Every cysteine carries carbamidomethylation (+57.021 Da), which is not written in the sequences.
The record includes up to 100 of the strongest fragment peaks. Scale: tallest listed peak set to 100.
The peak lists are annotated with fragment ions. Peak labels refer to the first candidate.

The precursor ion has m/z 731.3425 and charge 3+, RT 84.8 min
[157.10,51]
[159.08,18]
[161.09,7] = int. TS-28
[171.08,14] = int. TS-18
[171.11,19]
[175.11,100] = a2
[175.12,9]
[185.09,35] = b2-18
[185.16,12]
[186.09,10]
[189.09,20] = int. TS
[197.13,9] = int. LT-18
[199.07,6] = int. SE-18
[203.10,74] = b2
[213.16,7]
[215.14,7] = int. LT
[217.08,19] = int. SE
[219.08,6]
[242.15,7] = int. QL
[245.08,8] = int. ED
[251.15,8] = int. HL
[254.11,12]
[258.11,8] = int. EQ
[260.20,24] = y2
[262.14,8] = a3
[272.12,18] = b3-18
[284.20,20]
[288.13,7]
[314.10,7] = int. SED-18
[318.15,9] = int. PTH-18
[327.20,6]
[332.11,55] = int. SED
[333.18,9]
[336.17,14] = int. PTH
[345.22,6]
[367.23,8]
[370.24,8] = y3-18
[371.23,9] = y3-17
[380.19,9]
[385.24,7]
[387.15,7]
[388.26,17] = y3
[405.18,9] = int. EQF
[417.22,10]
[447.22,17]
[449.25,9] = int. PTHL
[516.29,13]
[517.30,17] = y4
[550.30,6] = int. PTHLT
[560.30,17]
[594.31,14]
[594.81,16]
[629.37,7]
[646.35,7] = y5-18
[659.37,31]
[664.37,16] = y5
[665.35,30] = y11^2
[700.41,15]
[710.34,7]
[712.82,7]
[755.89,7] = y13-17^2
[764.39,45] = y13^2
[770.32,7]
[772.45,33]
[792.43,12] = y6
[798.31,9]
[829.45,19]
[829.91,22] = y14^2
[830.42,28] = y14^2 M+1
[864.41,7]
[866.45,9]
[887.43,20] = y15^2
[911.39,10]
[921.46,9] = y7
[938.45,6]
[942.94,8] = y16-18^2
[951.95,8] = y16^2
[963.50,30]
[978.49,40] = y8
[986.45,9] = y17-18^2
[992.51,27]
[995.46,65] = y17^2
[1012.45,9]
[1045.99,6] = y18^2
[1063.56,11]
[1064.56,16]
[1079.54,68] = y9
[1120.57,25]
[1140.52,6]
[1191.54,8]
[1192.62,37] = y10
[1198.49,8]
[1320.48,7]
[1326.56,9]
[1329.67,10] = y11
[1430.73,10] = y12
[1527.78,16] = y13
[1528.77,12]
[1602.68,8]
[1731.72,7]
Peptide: TTSEDMPTHLTGEQFEQLK
Match probability: 99%
Could also be: none
Formula: C93H146N24O35S
Intensity explained: 60%
Bonds covered: 17 of 18
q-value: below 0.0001
Organism: Ruegeria pomeroyi
Precursor neutral mass: 2191.006 Da
Residues whose order the peaks leave open: L18-K19
Further peaks fit a co-eluting peptide: ASFTPHM[Oxidation]DMGDNVIVINADK, 3+, precursor 731.01. Ions: b2 159.08, y3 333.18, y4 447.22, y5 560.30, y6 659.37, y7 772.45

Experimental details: Species listed for the study: Alteromonas macleodii and Ruegeria pomeroyi DSS-3. Experimental condition: strain: DSS-3; material: cells; medium: acetate. Enzyme: trypsin. Instrument | Orbitrap Fusion.